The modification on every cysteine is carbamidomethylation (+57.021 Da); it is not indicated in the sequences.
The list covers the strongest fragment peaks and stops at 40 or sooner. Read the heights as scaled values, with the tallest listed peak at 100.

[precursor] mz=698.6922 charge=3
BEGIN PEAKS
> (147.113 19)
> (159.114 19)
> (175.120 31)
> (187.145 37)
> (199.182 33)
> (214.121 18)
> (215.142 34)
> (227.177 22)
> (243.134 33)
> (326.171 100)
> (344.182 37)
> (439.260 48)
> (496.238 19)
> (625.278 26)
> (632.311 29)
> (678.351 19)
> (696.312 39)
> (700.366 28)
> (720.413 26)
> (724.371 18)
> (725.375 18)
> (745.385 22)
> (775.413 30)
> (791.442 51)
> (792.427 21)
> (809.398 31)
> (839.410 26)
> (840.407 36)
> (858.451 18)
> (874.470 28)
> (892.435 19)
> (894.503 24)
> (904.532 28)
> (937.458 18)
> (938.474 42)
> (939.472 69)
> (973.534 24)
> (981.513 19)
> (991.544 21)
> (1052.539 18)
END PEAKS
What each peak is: y1 +K = 147.11, y4 +MAM(+15.99) = 496.24, y5 +E = 625.28, y6 +A = 696.31, y7 +L = 809.40, b2 +LL = 227.18, b6 = 720.41, b7 +A = 791.44, b8 +I = 904.53, y6-CH4SO = 632.31, b9-H2O = 973.53, b16-NH3^2 = 892.44, a2 = 199.18
Hits:
1. LLVEHQAISFM(+15.99)LAEMAM(+15.99)K (tentative, 55%)
2. LLVEHQAISFM(+15.99)LAEM(+15.99)AMK (tentative, 45%)
Too few site-determining ions to place the modification firmly.
From protein: Medium-chain specific acyl-CoA dehydrogenase, mitochondrial (ACADM, P11310); Residues: 312-329; Species: Homo sapiens

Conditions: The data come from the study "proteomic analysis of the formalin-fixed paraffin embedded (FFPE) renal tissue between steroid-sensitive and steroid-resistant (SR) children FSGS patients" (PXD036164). The origin of the sample is Homo sapiens. Experimental condition: material: kidney biopsy, formalin-fixed paraffin-embedded; clinical group: focal segmental glomerulosclerosis (children). Protein digestion was performed with trypsin. Data were collected with HCD fragmentation on Q Exactive HF.